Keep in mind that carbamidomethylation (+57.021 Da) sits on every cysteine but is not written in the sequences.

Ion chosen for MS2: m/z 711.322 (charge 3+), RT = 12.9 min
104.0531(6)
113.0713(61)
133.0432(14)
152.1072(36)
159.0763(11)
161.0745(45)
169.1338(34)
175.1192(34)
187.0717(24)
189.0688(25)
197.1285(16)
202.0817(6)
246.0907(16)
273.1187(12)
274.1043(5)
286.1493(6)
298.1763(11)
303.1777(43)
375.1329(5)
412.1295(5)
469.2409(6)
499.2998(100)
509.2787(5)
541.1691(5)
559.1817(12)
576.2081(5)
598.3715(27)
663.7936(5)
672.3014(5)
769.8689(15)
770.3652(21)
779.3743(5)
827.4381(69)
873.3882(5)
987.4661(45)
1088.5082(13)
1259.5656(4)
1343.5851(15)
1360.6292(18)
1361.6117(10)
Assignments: 175.1192 is y1+ +R, 303.1777 is y2+ +Q, 499.2998 is y3+ +K(+68.03), 598.3715 is y4+ +V, 827.4381 is y6+ +DN, 987.4661 is y7+ +C, 1088.5082 is y8+ +T, 1360.6292 is y11+ +TGN, 189.0688 is b2+ +GM, 246.0907 is b3+ +G, 375.1329 is b4+ +E, 576.2081 is b6+ +SN, 286.1493 is y2-NH3+, 672.3014 is y11-NH3++, 769.8689 is y13-H2O++, 770.3652 is y13-NH3++, 559.1817 is b6-NH3+, 161.0745 is a2+, 159.0763 is internal TG, 169.1338 is internal PV-CO, 187.0717 is internal GE, 197.1285 is internal PV, 202.0817 is internal SN, 273.1187 is internal TGN, 274.1043 is internal GES, 298.1763 is internal PVT, 469.2409 is internal PVTGN, 104.0531 is imm. M, 133.0432 is imm. C(cam)
Best candidate: GMGESNPVTGNTCDNVK(+68.03)QR (99%)
Elemental formula: C84H138N28O33S2; Monoisotopic mass: 2130.9423 Da; Explained intensity: 81%; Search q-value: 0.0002; Protein's organism: Escherichia coli; Stretches of unproven order: G1-M2, S5-N6, P7-V8, T9-N11, D14-N15

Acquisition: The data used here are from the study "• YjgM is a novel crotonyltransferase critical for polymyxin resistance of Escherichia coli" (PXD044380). organism=Escherichia coli. Sample details: material: whole-cell protein; genotype: wild type; extract: crotonyl-lysine peptide enrichment. For digestion, trypsin was used. Which instrument and fragmentation? Q Exactive and HCD.